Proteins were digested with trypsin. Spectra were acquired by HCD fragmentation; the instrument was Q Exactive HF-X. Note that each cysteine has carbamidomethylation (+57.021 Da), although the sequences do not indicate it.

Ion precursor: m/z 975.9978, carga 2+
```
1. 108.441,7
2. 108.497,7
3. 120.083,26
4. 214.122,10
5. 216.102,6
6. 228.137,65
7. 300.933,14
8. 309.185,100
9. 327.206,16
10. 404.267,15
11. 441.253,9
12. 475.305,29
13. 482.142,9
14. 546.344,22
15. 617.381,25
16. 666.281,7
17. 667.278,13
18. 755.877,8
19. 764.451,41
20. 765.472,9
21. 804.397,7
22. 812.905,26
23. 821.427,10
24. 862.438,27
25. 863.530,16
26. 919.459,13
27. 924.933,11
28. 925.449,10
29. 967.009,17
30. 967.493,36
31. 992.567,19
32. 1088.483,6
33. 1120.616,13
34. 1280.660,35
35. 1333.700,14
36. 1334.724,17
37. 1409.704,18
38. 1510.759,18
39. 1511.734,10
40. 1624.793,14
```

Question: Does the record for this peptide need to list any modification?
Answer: None.

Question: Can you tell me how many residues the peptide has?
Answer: A total of 17 residues.

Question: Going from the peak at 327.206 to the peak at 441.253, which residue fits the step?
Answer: The gap is 114.047, which matches asparagine (N), residue mass 114.043.

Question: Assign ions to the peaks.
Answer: {"120.083": "immonium F", "214.122": "internal NV", "216.102": "internal NT", "228.137": "b2", "327.206": "b3", "404.267": "y3", "441.253": "b4", "475.305": "y4", "546.344": "y5", "617.381": "y6", "755.877": "y13++", "764.451": "y7", "804.397": "y14-NH3++", "812.905": "y14++", "862.438": "y15++", "863.530": "y8", "919.459": "y16++", "967.493": "precursor-NH3++", "992.567": "y9", "1088.483": "b9", "1120.616": "y10", "1280.660": "y11", "1409.704": "y12", "1510.759": "y13", "1624.793": "y14"}

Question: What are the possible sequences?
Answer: INVNTECQEVFAAATRK
Estimated probability: 90%

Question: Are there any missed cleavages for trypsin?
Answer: 1: after R16.